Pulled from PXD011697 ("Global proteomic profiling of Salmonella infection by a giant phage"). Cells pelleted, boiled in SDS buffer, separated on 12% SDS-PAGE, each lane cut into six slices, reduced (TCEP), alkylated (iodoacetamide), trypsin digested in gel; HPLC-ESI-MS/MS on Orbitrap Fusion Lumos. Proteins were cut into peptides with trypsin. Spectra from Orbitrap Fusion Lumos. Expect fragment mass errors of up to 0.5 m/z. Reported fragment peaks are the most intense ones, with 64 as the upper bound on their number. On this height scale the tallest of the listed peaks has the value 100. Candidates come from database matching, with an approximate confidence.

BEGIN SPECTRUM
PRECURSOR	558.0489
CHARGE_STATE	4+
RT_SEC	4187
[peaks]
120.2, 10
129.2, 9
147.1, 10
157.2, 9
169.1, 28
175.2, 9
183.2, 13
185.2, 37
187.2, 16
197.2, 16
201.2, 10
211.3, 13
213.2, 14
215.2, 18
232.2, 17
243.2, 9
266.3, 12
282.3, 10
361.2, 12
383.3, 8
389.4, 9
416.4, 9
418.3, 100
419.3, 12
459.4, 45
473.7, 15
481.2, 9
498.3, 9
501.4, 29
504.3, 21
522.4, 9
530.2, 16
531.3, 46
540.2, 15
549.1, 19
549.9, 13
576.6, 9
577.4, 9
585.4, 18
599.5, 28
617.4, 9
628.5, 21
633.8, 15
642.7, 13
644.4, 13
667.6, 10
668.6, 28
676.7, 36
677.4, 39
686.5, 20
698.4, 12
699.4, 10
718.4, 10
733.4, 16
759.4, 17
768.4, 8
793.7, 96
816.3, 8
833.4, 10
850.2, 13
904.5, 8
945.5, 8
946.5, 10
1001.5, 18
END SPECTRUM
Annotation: 175.2 (y1); 232.2 (y2); 361.2 (y3); 418.3 (y4); 531.3 (y5); 266.3 (y5 2+); 644.4 (y6); 759.4 (y7); 945.5 (y9); 833.4 (b6); 1001.5 (b8); 501.4 (b8 2+); 599.5 (b10 2+); 686.5 (b12 2+); 793.7 (b14 2+); 850.2 (b15 2+); 243.2 (b2-H2O); 677.4 (b12-H2O 2+ or a5); 120.2 (imm F); 419.3 (y4 isotope)
Candidate: LFIH(cam)HQPAPVSSVDLLGEGR, 35%; or LFIHH(cam)QPAPVSSVDLLGEGR, 35%; or (cam)-LFIHHQPAPVSSVDLLGEGR, 5%; or something unlisted, 25%
Positional isomers that this scan does not fully resolve.